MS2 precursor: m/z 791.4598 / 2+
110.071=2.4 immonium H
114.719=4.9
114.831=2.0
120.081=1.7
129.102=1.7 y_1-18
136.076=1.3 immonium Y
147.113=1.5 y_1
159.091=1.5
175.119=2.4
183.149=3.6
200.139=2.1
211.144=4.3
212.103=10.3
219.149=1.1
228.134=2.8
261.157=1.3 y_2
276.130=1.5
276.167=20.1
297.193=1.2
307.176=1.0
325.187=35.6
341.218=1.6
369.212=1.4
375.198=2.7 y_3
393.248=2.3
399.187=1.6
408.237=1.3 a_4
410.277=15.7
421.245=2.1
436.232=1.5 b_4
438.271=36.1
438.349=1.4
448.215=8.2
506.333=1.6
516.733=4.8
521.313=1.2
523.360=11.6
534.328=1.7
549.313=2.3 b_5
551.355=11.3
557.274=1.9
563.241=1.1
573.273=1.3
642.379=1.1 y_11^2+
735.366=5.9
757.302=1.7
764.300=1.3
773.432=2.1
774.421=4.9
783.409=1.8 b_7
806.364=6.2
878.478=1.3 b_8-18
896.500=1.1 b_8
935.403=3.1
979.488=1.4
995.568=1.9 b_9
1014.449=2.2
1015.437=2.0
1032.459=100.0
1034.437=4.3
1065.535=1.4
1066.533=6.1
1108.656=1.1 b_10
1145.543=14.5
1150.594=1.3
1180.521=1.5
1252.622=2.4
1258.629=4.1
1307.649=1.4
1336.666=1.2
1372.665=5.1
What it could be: {"GLQHLYALVLVNNK": "probable, 90%"}
PTMs: none | Molecular formula: C73H120N20O19 | Theoretical neutral mass: 1580.9039 Da | Backbone bonds with an ion: 10 of 13 | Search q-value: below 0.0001 | Organism: Homo sapiens | Precursor neutral mass: 1580.905 Da
Further peaks fit a co-eluting peptide: IPNLLPEGSVDGDTR [z=2] - y_1 (175.12); b_2 (211.14); y_2 (276.17); b_3 (325.19); b_4 (438.27); y_4 (448.22); b_5 (551.36); y_5 (563.24); y_8 (806.36); y_9 (935.40); y_10 (1032.46); y_11 (1145.54); y_12 (1258.63); b_13 (1307.65); y_13 (1372.67)

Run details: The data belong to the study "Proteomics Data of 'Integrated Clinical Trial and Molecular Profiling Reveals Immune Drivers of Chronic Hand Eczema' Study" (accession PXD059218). Sample: Homo sapiens. Experimental condition: material: skin. Peptides were generated by digestion with trypsin. Instrument used: Orbitrap Exploris 480. Fragmentation used: HCD.